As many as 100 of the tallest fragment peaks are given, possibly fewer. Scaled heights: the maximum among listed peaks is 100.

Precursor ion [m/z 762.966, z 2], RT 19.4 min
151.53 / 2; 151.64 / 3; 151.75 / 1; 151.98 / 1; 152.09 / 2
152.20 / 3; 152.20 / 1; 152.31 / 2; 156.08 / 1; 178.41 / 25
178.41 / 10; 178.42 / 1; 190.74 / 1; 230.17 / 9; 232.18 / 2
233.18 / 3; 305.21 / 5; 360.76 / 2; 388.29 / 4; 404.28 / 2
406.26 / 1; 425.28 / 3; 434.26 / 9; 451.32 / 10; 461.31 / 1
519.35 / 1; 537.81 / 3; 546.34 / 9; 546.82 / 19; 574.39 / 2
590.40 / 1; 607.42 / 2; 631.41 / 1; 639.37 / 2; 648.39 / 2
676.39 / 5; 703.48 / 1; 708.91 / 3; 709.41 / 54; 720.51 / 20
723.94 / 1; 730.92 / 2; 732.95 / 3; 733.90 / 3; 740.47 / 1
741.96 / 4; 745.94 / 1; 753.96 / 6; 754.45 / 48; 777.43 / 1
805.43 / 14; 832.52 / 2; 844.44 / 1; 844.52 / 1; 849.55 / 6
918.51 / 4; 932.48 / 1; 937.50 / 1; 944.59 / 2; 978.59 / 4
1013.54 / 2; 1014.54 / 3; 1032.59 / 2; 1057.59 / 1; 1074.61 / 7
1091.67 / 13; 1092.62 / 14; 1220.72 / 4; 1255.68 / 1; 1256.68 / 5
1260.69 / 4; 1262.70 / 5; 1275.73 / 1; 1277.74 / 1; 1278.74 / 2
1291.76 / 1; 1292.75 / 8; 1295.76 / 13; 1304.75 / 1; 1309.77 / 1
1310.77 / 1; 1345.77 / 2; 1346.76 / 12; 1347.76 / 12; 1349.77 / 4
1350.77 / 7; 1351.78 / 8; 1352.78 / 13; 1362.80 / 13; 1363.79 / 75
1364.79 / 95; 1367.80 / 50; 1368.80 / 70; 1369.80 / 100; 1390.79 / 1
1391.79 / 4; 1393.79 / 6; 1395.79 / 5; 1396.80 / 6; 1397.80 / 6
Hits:
1. (tmtpro)-ELEELRK(tmtpro): likely
2. (tmtpro)-ELEEIRK(tmtpro): unlikely
Annotation, taking the likeliest candidate: 305.21 = intact tag | 406.26 = a1 | 425.28 = y4 2+ | 434.26 = b1 | 451.32 = y1 | 519.35 = a2 | 537.81 = b6 2+ | 546.34 = y6 2+ | 590.40 = y2-NH3 | 607.42 = y2 | 648.39 = a3 | 676.39 = b3 | 703.48 = y3-NH3 | 720.51 = y3 | 753.96 = parent-H2O 2+ | 754.45 = parent-NH3 2+ | 777.43 = a4 | 805.43 = b4 | 832.52 = y4-NH3 | 849.55 = y4 | 918.51 = b5 | 978.59 = y5 | 1057.59 = b6-NH3 | 1074.61 = b6 | 1091.67 = y6

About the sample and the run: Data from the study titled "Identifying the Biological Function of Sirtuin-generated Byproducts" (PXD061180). Organism of origin: Homo sapiens. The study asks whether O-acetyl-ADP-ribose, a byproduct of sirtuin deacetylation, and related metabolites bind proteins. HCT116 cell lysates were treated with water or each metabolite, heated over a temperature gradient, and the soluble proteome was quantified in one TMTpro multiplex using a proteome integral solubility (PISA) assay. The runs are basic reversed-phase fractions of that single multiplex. Sample details: strain: HCT116; material: cell lysate; extract: soluble fraction after 48-58 °C heat gradient; multiplexed treatments: water control, O-acetyl-ADP-ribose, ADP-ribose, nicotinamide, NAD, AMP (1 mM each). The protease here was trypsin. Acquired on Orbitrap Fusion Lumos with HCD.